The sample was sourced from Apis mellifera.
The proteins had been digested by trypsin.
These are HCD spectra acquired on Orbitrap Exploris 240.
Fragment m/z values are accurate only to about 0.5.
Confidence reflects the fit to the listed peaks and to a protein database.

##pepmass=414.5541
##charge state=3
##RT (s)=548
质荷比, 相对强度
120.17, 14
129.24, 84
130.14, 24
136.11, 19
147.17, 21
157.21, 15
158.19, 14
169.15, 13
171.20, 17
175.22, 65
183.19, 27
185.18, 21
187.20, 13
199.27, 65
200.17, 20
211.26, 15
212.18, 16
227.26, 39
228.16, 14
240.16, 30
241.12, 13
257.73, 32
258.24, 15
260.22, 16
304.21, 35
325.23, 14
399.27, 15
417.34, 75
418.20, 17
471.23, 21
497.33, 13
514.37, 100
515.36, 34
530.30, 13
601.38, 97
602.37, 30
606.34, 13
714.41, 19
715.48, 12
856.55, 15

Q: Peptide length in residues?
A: Length: 11 residues.

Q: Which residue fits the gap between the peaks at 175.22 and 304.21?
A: The distance between the peaks is 128.99, which fits the residue mass of glutamate (E), 129.04.

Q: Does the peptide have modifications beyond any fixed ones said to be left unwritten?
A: No reportable modification.

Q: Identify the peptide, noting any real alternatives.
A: QEKPGTSPLER (confidence 99%)

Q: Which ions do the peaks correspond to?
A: y1-H2O = 157.21, y1 = 175.22, b2-H2O = 240.16, y4^2+ = 257.73, b2 = 258.24, y2 = 304.21, y3-H2O = 399.27, y3 = 417.34, y3 13C = 418.20, y4-NH3 = 497.33, y4 = 514.37, y4 13C = 515.36, y5 = 601.38, y5 13C = 602.37, y8 = 856.55